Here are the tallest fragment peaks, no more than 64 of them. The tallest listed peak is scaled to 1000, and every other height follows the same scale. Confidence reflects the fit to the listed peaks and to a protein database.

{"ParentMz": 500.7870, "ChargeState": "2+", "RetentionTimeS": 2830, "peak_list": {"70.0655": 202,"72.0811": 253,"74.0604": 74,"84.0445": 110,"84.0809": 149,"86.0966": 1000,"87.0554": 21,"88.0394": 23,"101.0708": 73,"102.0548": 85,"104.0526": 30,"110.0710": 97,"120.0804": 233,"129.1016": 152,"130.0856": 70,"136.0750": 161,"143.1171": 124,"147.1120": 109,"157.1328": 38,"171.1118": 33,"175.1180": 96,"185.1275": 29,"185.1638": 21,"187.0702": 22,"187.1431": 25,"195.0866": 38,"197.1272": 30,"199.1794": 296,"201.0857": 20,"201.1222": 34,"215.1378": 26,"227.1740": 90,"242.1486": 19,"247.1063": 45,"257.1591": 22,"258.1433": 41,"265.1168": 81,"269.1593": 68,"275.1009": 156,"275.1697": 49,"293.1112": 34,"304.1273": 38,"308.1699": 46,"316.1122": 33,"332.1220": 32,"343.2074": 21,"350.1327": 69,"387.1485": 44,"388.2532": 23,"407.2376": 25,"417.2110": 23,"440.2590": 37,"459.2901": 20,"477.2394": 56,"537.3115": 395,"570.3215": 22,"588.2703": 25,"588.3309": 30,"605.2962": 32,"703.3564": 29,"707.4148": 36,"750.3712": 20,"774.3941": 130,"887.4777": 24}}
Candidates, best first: {"LLADEALQK": "99%"}
Modifications: none
Elemental formula: C44H77N11O15
Error: -0.6 ppm
Explained intensity: 48%
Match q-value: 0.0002
From protein: Propionate--CoA ligase (ACSS2, A0A671Z0X7)
Protein positions: 211-219
Species: Sparus aurata
Neutral mass: 999.559 Da
Peak labels: E-H2O immonium at 84.0445; K-NH3 immonium at 84.0809; L/I immonium at 86.0966; D immonium at 88.0394; Q immonium at 101.0708; E immonium at 102.0548; y1-H2O at 129.1016; y1-NH3 at 130.0856; y1 at 147.1120; a2 at 199.1794; b2 at 227.1740; y2-H2O at 257.1591; y2-NH3 at 258.1433; y2 at 275.1697; internal-ADE at 316.1122; internal-ADEA at 387.1485; y3 at 388.2532; y4 at 459.2901; y5-H2O at 570.3215; y5 at 588.3309; y6 at 703.3564; y7 at 774.3941; y8 at 887.4777

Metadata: Derived from Sparus aurata. Recorded for this sample: material: skin mucus; treatment: hypoxia. For digestion, trypsin was used. The spectra were recorded on Q Exactive.